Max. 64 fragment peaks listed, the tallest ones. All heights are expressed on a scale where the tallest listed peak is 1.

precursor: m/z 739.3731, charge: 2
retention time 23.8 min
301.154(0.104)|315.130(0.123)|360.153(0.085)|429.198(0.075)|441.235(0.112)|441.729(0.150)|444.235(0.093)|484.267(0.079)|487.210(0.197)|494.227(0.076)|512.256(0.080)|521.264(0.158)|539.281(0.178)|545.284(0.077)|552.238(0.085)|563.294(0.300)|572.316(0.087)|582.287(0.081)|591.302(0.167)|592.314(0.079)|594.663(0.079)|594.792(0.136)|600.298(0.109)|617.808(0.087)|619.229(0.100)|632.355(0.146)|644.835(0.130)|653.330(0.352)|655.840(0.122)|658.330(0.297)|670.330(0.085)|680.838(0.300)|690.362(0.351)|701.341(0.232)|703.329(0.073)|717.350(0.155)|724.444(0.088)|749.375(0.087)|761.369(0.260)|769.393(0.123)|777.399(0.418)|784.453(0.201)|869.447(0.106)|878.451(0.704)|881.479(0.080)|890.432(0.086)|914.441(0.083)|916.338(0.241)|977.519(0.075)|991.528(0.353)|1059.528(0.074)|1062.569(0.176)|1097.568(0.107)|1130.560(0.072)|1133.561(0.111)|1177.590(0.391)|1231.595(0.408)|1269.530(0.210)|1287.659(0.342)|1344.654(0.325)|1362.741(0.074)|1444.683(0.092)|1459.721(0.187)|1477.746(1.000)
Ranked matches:
#1 TAQDALTSVKESEV [secure, 99%]
Mods: none; Monoisotopic mass: 1476.7308 Da; Explained intensity: 51%; Bond coverage: 10 of 13; Observed mass: 1476.732 Da; Termini: one end was not made by the enzyme
Interpreted peaks: 591.30 y5 | 690.36 y6 | 777.40 y7 | 878.45 y8 | 991.53 y9 | 1062.57 y10 | 1177.59 y11 | 653.33 y12(2+) | 301.15 b3 | 487.21 b5 | 600.30 b6 | 701.34 b7 | 1231.60 b12 | 680.84 b13(2+) | 1287.66 y12-H2O | 582.29 b6-H2O | 869.45 b9-H2O | 1477.75 parent | 315.13 internal AQD

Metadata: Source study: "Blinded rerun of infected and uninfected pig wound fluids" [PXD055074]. Sample from Sus scrofa domesticus. The sample: material: wound fluid from dressing; time: 24 hours post infection (day 1); extract: endogenous peptides (30 kDa filtrate). Proteins were cut into peptides with trypsin. Acquired on timsTOF HT.